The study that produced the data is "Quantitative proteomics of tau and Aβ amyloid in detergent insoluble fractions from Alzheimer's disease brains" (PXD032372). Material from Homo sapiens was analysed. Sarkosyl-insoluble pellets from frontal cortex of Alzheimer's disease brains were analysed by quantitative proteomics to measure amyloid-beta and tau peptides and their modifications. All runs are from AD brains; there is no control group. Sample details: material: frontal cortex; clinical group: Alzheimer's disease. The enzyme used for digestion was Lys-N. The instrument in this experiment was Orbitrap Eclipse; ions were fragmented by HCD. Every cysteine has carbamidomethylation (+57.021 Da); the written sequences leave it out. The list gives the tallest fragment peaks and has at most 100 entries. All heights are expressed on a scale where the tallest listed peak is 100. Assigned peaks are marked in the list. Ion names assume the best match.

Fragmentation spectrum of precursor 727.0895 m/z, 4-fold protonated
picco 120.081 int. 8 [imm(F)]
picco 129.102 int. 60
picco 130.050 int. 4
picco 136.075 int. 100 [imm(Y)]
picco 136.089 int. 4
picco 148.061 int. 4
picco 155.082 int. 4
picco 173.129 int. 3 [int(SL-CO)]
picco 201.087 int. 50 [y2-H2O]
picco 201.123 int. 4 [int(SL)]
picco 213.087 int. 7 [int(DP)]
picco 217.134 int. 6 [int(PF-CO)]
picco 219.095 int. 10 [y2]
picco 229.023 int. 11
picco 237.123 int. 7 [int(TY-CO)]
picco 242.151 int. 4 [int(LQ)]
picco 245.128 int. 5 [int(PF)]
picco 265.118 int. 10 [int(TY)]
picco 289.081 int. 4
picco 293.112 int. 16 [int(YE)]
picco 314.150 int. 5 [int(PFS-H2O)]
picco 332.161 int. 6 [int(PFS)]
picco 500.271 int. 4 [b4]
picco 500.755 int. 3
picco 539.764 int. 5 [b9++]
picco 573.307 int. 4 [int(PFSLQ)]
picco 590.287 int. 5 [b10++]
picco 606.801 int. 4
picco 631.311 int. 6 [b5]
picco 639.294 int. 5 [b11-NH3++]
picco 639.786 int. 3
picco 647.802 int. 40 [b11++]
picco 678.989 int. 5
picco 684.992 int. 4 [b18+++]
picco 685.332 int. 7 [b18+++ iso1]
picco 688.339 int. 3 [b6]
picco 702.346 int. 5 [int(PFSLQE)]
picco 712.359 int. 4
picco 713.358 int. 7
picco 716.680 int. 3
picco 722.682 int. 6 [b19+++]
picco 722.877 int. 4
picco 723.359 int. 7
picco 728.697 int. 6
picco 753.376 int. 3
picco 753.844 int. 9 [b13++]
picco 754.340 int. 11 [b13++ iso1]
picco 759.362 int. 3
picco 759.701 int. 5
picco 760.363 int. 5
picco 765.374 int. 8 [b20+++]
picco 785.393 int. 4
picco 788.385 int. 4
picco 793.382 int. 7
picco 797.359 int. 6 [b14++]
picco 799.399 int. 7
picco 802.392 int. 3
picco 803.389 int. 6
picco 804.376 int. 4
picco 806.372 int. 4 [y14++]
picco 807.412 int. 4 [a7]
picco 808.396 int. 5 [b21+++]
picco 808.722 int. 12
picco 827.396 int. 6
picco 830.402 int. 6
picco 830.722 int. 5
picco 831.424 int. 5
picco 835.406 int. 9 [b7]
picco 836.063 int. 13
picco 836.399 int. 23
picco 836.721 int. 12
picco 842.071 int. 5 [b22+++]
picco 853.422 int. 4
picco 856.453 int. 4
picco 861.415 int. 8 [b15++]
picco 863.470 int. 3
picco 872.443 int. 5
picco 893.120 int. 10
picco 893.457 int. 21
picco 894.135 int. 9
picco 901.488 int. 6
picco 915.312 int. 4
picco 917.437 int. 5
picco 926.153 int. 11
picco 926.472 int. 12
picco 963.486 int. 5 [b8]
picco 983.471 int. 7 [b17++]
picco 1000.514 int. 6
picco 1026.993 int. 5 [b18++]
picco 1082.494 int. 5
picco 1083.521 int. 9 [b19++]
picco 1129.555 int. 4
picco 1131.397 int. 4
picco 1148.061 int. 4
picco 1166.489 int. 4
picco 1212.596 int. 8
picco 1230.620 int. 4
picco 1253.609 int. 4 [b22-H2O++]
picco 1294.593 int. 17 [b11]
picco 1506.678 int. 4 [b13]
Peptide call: KLEEMGFKDTDPDSKPFSLQETYEA
Probability: 0.99
Not ruled out: none in contention
Formula: C128H193N29O46S
Intensity explained: 53%
Backbone bonds with an ion: 18 of 24
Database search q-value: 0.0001
Neutral mass: 2904.329 Da
Stretches of unproven order: K1-E4, P12-D13, P16-F17, E24-A25